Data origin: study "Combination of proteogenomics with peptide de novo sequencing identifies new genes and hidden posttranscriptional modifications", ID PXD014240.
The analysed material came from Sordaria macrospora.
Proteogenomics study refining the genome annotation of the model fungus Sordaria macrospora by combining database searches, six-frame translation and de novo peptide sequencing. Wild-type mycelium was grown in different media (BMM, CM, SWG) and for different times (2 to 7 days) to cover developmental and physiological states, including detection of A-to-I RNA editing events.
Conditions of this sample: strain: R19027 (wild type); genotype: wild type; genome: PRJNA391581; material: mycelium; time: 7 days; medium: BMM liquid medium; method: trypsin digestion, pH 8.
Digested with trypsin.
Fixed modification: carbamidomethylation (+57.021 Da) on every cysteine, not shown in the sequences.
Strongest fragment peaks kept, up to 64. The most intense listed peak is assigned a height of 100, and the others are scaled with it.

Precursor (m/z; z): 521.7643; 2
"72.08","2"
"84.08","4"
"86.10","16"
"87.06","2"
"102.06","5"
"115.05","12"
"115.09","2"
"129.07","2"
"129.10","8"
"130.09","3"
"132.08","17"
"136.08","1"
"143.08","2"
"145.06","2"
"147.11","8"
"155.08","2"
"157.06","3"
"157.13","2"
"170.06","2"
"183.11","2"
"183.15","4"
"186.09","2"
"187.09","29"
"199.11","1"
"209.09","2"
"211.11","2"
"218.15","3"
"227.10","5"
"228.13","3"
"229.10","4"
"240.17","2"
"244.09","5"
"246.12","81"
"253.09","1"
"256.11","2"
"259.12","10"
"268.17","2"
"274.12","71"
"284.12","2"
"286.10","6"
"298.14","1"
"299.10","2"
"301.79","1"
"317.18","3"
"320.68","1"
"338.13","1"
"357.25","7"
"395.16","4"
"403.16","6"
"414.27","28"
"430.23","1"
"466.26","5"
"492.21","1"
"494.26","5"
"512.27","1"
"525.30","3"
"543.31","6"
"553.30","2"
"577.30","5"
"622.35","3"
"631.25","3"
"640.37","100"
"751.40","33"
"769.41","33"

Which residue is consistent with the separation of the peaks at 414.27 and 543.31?
The difference is 129.04, which corresponds to glutamate (E), residue mass 129.04.

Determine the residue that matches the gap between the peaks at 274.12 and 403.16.
The spacing comes out at 129.04. That corresponds to glutamate (E), residue mass 129.04.

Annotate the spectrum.
147.11 (y1 +K), 357.25 (y3 +PI), 414.27 (y4 +G), 543.31 (y5 +E), 640.37 (y6 +P), 320.68 (y6^2), 769.41 (y7 +E), 274.12 (b2 +SW), 403.16 (b3 +E), 129.10 (y1-18), 130.09 (y1-17), 525.30 (y5-18), 622.35 (y6-18), 751.40 (y7-18), 256.11 (b2-18), 246.12 (a2), 155.08 (internal-GP), 199.11 (internal-EP-28), 209.09 (internal-EP-18), 227.10 (internal-EP), 268.17 (internal-GPI), 284.12 (internal-PEG), 494.26 (internal-PEGPI), 84.08 (imm. K-17), 86.10 (imm. L/I), 102.06 (imm. E)

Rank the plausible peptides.
SWEPEGPIK (99%)

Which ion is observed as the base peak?
m/z 640.37, ion y6, the last 6 residues (PEGPIK), charge 1+.

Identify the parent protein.
Serine aminopeptidase S33 domain-containing protein (SMACR_06635, A0A8S8ZP31), residues 20 to 28.

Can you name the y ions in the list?
y1, y3, y4, y5, y6 and y7.

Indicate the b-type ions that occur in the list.
b2 and b3.